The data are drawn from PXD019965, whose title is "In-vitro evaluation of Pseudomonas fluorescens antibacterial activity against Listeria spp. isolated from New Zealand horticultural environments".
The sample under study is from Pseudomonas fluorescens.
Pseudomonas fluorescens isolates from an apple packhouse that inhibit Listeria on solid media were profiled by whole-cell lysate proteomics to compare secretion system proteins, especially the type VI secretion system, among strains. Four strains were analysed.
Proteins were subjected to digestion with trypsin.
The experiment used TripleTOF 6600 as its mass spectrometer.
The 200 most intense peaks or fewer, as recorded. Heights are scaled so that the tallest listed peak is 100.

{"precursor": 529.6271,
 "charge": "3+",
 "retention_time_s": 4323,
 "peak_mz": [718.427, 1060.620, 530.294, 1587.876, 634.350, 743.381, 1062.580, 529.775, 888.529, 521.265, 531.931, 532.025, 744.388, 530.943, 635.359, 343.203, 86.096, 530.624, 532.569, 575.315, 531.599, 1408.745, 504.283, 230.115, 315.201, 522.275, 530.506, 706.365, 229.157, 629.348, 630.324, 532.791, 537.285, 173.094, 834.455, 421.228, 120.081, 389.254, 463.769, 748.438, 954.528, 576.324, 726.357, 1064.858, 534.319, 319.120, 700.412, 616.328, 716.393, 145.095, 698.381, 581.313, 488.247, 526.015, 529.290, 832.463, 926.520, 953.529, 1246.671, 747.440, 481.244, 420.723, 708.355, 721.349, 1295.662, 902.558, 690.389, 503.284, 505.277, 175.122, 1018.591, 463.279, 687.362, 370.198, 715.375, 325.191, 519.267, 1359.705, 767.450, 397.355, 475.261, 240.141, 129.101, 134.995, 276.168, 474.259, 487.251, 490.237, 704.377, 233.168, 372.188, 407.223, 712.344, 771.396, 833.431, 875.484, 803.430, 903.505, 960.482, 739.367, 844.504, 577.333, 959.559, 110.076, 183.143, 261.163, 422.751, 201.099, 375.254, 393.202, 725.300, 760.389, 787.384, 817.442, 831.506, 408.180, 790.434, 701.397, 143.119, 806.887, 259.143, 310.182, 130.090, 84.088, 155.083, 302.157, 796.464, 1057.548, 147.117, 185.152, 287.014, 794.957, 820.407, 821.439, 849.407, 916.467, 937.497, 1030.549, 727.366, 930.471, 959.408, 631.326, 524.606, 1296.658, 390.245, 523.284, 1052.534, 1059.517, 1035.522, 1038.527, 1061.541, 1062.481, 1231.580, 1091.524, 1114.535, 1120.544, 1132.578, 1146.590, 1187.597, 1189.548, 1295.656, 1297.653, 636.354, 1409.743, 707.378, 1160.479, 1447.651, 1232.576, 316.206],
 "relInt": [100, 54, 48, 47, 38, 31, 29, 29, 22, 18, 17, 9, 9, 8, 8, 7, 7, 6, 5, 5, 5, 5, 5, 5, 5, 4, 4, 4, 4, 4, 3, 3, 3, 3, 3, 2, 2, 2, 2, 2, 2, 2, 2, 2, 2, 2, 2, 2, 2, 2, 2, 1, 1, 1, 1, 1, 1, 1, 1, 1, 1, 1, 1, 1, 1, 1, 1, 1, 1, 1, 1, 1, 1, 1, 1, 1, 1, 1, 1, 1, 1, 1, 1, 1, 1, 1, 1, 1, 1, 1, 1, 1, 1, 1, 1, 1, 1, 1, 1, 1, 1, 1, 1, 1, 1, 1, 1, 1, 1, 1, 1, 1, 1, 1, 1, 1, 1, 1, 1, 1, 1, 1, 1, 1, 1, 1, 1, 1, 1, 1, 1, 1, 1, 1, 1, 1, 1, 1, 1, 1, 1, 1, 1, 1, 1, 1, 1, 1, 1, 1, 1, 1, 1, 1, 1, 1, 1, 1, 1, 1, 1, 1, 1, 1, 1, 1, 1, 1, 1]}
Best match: LFRPDNPLLPNYK, 99%
Mods: none
Monoisotopic mass: 1585.8617 Da
Intensity explained: 20%
Bonds covered: 8 of 12
Residues the ladder does not order: L1-F2, R3-P4, P10-N11, Y12-K13
Marked peaks:
310.182: y2
521.265: y4
634.350: y5
747.440: y6
844.504: y7
422.751: y7++
537.285: y9++
261.163: b2
629.348: b5
743.381: b6
420.723: b7++
953.529: b8
129.101: y1-H2O
726.357: b6-NH3
233.168: a2
488.247: internal LPNY
86.096: Imm-L/I
120.081: Imm-F
635.359: y5 isotope
727.366: b6-NH3 isotope
744.388: b6 isotope